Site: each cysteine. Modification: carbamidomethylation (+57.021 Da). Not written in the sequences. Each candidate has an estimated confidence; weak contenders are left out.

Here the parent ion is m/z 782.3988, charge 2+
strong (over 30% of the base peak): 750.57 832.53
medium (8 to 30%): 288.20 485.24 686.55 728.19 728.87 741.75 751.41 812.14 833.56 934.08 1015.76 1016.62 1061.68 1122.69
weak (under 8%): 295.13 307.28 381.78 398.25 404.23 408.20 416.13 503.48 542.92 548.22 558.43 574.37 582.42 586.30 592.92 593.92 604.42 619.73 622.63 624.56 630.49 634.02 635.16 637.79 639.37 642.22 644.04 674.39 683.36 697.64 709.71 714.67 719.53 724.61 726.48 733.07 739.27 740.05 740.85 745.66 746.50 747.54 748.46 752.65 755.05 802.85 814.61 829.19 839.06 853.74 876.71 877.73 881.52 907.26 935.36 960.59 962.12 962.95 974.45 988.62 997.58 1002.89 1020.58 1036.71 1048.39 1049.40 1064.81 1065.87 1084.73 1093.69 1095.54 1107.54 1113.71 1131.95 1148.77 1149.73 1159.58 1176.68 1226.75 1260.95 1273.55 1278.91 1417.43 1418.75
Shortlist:
1. [Formyl]-CVQSTKPSLM[Oxidation]IQK 0.80
2. none of these 0.20
Neutral mass: 1562.783 Da
Identified fragments: 832.53 -> y7+ | 960.59 -> y8+ | 1061.68 -> y9+ | 1148.77 -> y10+ | 288.20 -> b2+ | 416.13 -> b3+ | 604.42 -> b5+ | 1176.68 -> b10+ | 398.25 -> b3-H2O+ | 485.24 -> b4-H2O+ | 586.30 -> b5-H2O+ | 1159.58 -> b10-NH3+ | 833.56 -> y7+ M+1 | 1149.73 -> y10+ M+1

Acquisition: The biological source of the sample is Homo sapiens. Experimental condition: material: blood plasma, immunodepleted of 14 abundant proteins. The protein sample was treated with trypsin for digestion. Instrument and fragmentation method: LTQ Orbitrap Elite, CID. Fragment masses are of low resolution, good to about 0.5 m/z.